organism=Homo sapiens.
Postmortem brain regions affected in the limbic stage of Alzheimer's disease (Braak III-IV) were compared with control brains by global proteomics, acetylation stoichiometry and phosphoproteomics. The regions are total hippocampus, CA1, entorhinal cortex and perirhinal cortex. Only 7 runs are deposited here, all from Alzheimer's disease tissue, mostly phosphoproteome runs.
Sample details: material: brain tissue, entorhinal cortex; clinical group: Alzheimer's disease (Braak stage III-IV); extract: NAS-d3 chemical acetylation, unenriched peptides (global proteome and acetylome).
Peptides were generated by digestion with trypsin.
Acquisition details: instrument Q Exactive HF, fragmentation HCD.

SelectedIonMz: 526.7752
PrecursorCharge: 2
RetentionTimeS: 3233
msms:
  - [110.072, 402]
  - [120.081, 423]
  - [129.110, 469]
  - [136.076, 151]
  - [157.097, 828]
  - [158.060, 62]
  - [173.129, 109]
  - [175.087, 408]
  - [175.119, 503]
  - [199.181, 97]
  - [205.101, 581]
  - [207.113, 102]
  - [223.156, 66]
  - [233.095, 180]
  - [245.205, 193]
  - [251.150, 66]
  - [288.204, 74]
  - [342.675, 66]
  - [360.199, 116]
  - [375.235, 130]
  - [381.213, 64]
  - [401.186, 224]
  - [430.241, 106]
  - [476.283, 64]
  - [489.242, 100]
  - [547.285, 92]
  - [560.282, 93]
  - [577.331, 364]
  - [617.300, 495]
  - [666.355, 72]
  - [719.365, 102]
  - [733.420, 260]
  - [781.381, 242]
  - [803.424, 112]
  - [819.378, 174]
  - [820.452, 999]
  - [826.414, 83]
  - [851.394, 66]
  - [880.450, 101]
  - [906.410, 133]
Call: TMSGVTTSLR (almost certain)
Modified residues: none
Formula: C42H77N13O16S
Monoisotopic mass: 1051.5332 Da
Error: +2.5 ppm
Share of listed intensity explained: 36%
Bond coverage: 7 of 9
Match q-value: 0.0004
Peptide ends: one end was not made by the enzyme
Interpreted peaks:
m/z 175.12: y(1)
m/z 205.10: a(2)
m/z 233.10: b(2)
m/z 288.20: y(2)
m/z 375.24: y(3)
m/z 476.28: y(4)
m/z 577.33: y(5)
m/z 733.42: y(7)
m/z 803.42: y(8)-NH3
m/z 820.45: y(8)